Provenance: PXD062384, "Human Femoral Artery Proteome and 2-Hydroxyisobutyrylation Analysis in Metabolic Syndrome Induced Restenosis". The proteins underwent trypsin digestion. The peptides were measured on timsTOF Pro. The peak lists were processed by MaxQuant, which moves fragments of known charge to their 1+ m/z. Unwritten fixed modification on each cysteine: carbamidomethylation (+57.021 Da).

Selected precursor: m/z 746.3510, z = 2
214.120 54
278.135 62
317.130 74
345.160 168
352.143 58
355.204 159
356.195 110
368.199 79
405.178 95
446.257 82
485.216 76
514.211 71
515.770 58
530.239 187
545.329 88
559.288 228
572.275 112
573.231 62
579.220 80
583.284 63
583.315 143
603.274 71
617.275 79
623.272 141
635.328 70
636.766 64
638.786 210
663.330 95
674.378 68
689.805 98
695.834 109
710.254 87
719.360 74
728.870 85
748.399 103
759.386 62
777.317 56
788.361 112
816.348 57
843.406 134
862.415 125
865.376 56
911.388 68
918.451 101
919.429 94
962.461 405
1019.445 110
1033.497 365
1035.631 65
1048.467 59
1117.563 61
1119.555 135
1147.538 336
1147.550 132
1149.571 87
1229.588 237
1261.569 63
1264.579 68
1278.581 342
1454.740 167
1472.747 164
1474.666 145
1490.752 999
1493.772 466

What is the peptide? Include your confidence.
* NVMNATDYVEHAK (confident, 99%)

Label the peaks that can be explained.
214.120: b(2), 317.130: internal MNA, 345.160: b(3), 355.204: y(3), 530.239: b(5), 583.315: y(5), 843.406: y(7)-H2O, 962.461: y(8), 1033.497: y(9), 1147.538: y(10), 1261.569: y(11)-NH3, 1278.581: y(11)

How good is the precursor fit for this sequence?
m/z calculated: 746.3485. Resulting error: +3.4 ppm.